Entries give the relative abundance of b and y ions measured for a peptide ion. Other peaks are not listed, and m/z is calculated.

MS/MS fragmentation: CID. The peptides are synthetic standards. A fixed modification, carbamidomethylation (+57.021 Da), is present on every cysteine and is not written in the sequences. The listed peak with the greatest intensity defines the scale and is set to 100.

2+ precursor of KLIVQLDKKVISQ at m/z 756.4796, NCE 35
{234.108, 6} [y2]  {242.186, 1} [b2]  {347.193, 4} [y3]  {348.244, 1} [b6++]
{351.729, 1} [y6++]  {355.270, 6} [b3]  {409.243, 1} [y7++]  {446.261, 2} [y4]
{454.339, 13} [b4]  {529.814, 1} [y9++]  {533.853, 4} [b9++]  {574.356, 20} [y5]
{579.348, 5} [y10++]  {582.397, 7} [b5]  {583.387, 16} [b10++]  {635.890, 12} [y11++]
{639.929, 100} [b11++]  {683.445, 83} [b12++]  {692.432, 18} [y12++]  {695.481, 11} [b6]
{702.451, 29} [y6]  {810.508, 34} [b7]  {817.478, 14} [y7]  {930.562, 14} [y8]
{938.603, 12} [b8]  {1058.620, 11} [y9]  {1066.698, 12} [b9]  {1157.689, 16} [y10]
{1165.767, 19} [b10]  {1270.773, 4} [y11]  {1278.851, 23} [b11]  {1365.883, 3} [b12]
{1383.857, 1} [y12]

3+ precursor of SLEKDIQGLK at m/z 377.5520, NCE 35
{147.113, 1} [y1]  {159.113, 1} [y3++]  {201.123, 14} [b2]  {223.142, 1} [y4++]
{260.197, 1} [y2]  {279.684, 1} [y5++]  {287.148, 1} [b5++]  {317.218, 8} [y3]
{330.166, 6} [b3]  {337.198, 1} [y6++]  {343.690, 3} [b6++]  {401.245, 5} [y7++]
{407.719, 2} [b7++]  {436.230, 1} [b8++]  {445.277, 4} [y4]  {458.261, 13} [b4]
{465.766, 100} [y8++]  {492.772, 1} [b9++]  {522.308, 4} [y9++]  {558.361, 1} [y5]
{573.288, 1} [b5]  {673.388, 1} [y6]  {686.372, 1} [b6]  {801.483, 1} [y7]
{814.430, 1} [b7]  {871.452, 1} [b8]

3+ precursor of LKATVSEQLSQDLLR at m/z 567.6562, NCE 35
{175.119, 5} [y1]  {201.147, 1} [y3++]  {207.639, 1} [b4++]  {242.186, 8} [b2]
{257.173, 1} [b5++]  {288.203, 13} [y2]  {300.689, 1} [b6++]  {322.690, 4} [y5++]
{366.206, 17} [y6++]  {401.287, 11} [y3]  {414.271, 9} [b4]  {422.748, 10} [y7++]
{429.240, 16} [b8++]  {485.782, 17} [b9++]  {486.777, 15} [y8++]  {513.340, 20} [b5]
{516.314, 39} [y4]  {529.298, 12} [b10++]  {551.299, 3} [y9++]  {593.327, 6} [b11++]
{594.815, 7} [y10++]  {600.372, 6} [b6]  {644.349, 52} [y11++]  {644.373, 52} [y5]
{650.841, 6} [b12++]  {694.873, 2} [y12++]  {707.383, 4} [b13++]  {729.414, 15} [b7]
{730.391, 11} [y13++]  {731.405, 100} [y6]  {763.925, 7} [b14++]  {794.439, 1} [y14++]
{844.489, 25} [y7]  {857.473, 19} [b8]  {970.557, 12} [b9]  {972.547, 4} [y8]
{1057.589, 3} [b10]  {1101.590, 1} [y9]  {1188.622, 1} [y10]  {1287.690, 1} [y11]
{1300.674, 1} [b12]  {1413.758, 1} [b13]

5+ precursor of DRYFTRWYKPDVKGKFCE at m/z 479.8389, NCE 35
{148.060, 3} [y1]  {218.103, 1} [b3++]  {272.135, 1} [b2]  {280.477, 1} [b6+++]
{292.131, 1} [y4++]  {308.091, 2} [y2]  {320.642, 1} [y5++]  {328.160, 1} [y8+++]
{342.161, 1} [b5++]  {342.503, 1} [b7+++]  {360.511, 3} [y9+++]  {384.689, 5} [y6++]
{396.858, 1} [b8+++]  {403.210, 1} [y10+++]  {420.212, 8} [b6++]  {434.223, 100} [y7++]
{435.199, 66} [b3]  {439.556, 3} [b9+++]  {457.564, 24} [y11+++]  {513.251, 3} [b7++]
{519.590, 2} [y12+++]  {540.263, 12} [y9++]  {571.624, 2} [y13+++]  {582.267, 2} [b4]
{583.254, 10} [y4]  {594.783, 22} [b8++]  {604.311, 3} [y10++]  {605.307, 5} [y14+++]
{640.276, 22} [y5]  {647.676, 2} [b15+++]  {654.329, 1} [y15+++]  {658.830, 14} [b9++]
{683.315, 1} [b5]  {685.842, 1} [y11++]  {707.357, 3} [b10++]  {708.684, 3} [y16+++]
{764.870, 6} [b11++]  {768.371, 2} [y6]  {814.404, 1} [b12++]  {839.416, 1} [b6]
{867.439, 1} [y7]  {878.452, 1} [b13++]  {907.456, 1} [y14++]  {980.991, 1} [y15++]
{982.466, 1} [y8]  {1025.495, 1} [b7]  {1062.522, 1} [y16++]  {1188.558, 1} [b8]

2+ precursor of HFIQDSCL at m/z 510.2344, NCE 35
{263.642, 1} [b4++]  {285.135, 3} [b2]  {292.133, 40} [y2]  {321.156, 3} [b5++]
{364.672, 35} [b6++]  {379.165, 15} [y3]  {398.219, 22} [b3]  {444.687, 49} [b7++]
{494.192, 34} [y4]  {526.277, 33} [b4]  {622.250, 15} [y5]  {641.304, 22} [b5]
{728.336, 62} [b6]  {735.334, 1} [y6]  {888.367, 100} [b7]

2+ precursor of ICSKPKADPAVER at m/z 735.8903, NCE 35
{274.122, 4} [b2]  {304.162, 1} [y2]  {361.154, 3} [b3]  {379.196, 1} [y7++]
{393.221, 1} [b7++]  {403.230, 1} [y3]  {443.243, 1} [y8++]  {474.267, 1} [y4]
{489.249, 2} [b4]  {491.769, 2} [y9++]  {499.260, 1} [b9++]  {555.817, 3} [y10++]
{571.320, 100} [y5]  {584.313, 1} [b11++]  {586.302, 1} [b5]  {599.333, 5} [y11++]
{679.348, 6} [y12++]  {686.347, 3} [y6]  {714.397, 4} [b6]  {757.384, 3} [y7]
{785.434, 2} [b7]  {885.479, 2} [y8]  {900.461, 68} [b8]  {982.532, 45} [y9]
{997.514, 1} [b9]  {1068.551, 1} [b10]  {1110.627, 1} [y10]  {1167.619, 1} [b11]
{1197.659, 3} [y11]  {1296.662, 2} [b12]  {1357.689, 1} [y12]

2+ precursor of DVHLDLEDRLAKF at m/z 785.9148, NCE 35
{294.181, 4} [y2]  {347.182, 1} [b6++]  {352.162, 16} [b3]  {365.218, 3} [y3]
{375.219, 1} [y6++]  {465.246, 9} [b4]  {469.217, 2} [b8++]  {478.302, 3} [y4]
{496.282, 2} [y8++]  {547.267, 6} [b9++]  {580.273, 17} [b5]  {603.809, 13} [b10++]
{610.338, 4} [y10++]  {634.404, 21} [y5]  {639.328, 41} [b11++]  {678.867, 39} [y11++]
{693.357, 24} [b6]  {703.375, 100} [b12++]  {728.401, 29} [y12++]  {749.430, 14} [y6]
{822.399, 7} [b7]  {878.473, 9} [y7]  {937.426, 15} [b8]  {991.557, 21} [y8]
{1093.527, 4} [b9]  {1106.584, 26} [y9]  {1206.611, 7} [b10]  {1219.668, 15} [y10]
{1277.648, 23} [b11]  {1356.727, 1} [y11]  {1405.743, 1} [b12]